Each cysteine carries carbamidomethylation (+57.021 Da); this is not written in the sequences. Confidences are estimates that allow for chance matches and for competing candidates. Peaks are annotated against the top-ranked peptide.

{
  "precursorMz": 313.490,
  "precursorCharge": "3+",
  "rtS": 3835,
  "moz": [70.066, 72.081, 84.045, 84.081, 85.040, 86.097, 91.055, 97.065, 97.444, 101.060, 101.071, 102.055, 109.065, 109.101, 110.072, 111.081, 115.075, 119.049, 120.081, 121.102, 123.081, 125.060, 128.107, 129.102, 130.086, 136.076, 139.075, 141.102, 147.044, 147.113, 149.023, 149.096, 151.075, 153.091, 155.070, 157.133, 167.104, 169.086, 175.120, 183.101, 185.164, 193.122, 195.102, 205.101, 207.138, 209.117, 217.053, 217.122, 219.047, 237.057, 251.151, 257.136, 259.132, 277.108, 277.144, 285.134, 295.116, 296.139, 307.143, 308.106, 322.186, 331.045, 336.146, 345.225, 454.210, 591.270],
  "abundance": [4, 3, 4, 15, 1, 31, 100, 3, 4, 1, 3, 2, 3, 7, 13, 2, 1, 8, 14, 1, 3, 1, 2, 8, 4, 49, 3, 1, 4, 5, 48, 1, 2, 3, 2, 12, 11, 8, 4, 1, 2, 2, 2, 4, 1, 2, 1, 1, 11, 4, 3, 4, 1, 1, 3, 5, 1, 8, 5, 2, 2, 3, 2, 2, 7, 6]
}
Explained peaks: y1 at 147.113 | y2 at 307.143 | y3 at 454.210 | y4 at 591.270 | y4(2+) at 296.139 | y1-H2O at 129.102 | y1-NH3 at 130.086 | int(AIH) at 322.186 | imm. K-NH3 at 84.081 | imm. L/I at 86.097 | imm. H at 110.072 | imm. F at 120.081 | imm. Y at 136.076
Best hit: YAIHFCK
ID confidence: near certain, 98%
Chemical formula: C44H63N11O10S
Monoisotopic mass: 937.4480 Da
Share of listed intensity explained: 35%
Bond coverage: 4 of 6
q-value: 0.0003
Precursor neutral mass: 937.448 Da
Order not fixed by the main ion series: Y1-I3

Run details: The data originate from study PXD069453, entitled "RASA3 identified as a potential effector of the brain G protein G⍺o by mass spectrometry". Sample source (organism): Mus musculus. Recorded for this sample: material: whole brain lysate immunoprecipitate; treatment: anti-Gαo IP, GDP; dose: 100 µM nucleotide; extract: gel plug in-gel tryptic digest. enzyme=trypsin. How were the spectra acquired? On Q Exactive Plus, using HCD.